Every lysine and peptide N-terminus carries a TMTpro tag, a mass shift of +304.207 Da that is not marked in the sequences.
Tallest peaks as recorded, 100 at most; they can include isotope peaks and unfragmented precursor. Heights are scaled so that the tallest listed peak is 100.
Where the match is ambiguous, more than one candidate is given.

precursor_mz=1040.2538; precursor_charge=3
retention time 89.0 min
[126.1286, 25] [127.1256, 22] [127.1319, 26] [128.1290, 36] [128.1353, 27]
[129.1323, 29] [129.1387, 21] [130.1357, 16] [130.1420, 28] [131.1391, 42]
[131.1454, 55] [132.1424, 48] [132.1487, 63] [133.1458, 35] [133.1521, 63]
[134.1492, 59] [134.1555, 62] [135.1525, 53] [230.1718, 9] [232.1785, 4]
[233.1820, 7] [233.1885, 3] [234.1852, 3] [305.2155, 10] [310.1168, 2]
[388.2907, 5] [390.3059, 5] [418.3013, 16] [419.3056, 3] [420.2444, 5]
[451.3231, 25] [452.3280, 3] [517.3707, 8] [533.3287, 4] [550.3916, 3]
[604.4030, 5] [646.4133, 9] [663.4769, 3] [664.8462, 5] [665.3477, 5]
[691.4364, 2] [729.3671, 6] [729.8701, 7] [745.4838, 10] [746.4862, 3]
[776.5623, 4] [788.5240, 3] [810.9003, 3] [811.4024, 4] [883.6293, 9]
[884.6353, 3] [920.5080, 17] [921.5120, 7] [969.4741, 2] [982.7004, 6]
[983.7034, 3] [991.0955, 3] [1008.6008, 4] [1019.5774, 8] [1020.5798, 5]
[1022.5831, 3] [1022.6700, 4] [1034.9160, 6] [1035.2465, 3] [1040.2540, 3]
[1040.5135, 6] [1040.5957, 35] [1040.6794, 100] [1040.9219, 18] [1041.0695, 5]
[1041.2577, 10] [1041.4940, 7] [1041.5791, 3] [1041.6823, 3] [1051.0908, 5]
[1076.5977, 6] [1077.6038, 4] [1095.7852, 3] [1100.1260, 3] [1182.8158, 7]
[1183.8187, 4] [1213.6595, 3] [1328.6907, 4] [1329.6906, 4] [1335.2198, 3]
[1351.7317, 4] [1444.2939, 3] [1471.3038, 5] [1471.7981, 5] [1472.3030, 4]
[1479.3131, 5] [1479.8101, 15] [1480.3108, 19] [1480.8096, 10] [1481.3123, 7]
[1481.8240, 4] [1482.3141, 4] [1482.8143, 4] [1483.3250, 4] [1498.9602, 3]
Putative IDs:
1. IVSSNDVGHDEYSTQSLVKK (confident, 99%)
Elemental formula: C118[13C]21H227N29[15N]6O44; Precursor error: +8.6 ppm; Share of listed intensity explained: 71%; Cleavages seen: 16 of 19; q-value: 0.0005; Source protein: Spectrin beta chain, non-erythrocytic 1 (Sptbn1, Q62261); Residues: 766-785; Protein's organism: Mus musculus; Neutral mass: 3117.740 Da; Order taken from the database: N5-D6, S13-Q15
Fragment assignments: 126.1286 = reporter ion, 127.1256 = reporter ion, 127.1319 = reporter ion, 128.1290 = reporter ion, 128.1353 = reporter ion, 129.1323 = reporter ion, 129.1387 = reporter ion, 130.1357 = reporter ion, 130.1420 = reporter ion, 131.1391 = reporter ion, 131.1454 = reporter ion, 132.1424 = reporter ion, 132.1487 = reporter ion, 133.1458 = reporter ion, 133.1521 = reporter ion, 134.1492 = reporter ion, 134.1555 = reporter ion, 135.1525 = reporter ion, 305.2155 = whole tag, 310.1168 = internal-GHD, 390.3059 = a1, 418.3013 = b1, 419.3056 = b1 13C, 451.3231 = y1, 452.3280 = y1 13C, 517.3707 = b2, 604.4030 = b3, 664.8462 = b10++, 665.3477 = b10++ 13C, 691.4364 = b4, 729.3671 = b11++, 729.8701 = b11++ 13C, 810.9003 = b12++, 811.4024 = b12++ 13C, 883.6293 = y2, 884.6353 = y2 13C, 920.5080 = b6, 921.5120 = b6 13C, 982.7004 = y3, 983.7034 = y3 13C, 1019.5774 = b7, 1020.5798 = b7 13C, 1040.2540 = precursor+++, 1076.5977 = b8, 1077.6038 = b8 13C, 1095.7852 = y4, 1100.1260 = y14++, 1182.8158 = y5, 1183.8187 = y5 13C, 1213.6595 = b9, 1328.6907 = b10, 1329.6906 = b10 13C, 1498.9602 = y8

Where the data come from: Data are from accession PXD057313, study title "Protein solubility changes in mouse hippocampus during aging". Origin (species): Mus musculus. Sample details: run type: fraction series; material: hippocampus; fraction: 6. The digest was prepared with trypsin. The spectra come from Orbitrap Exploris 480, and fragmentation was by HCD.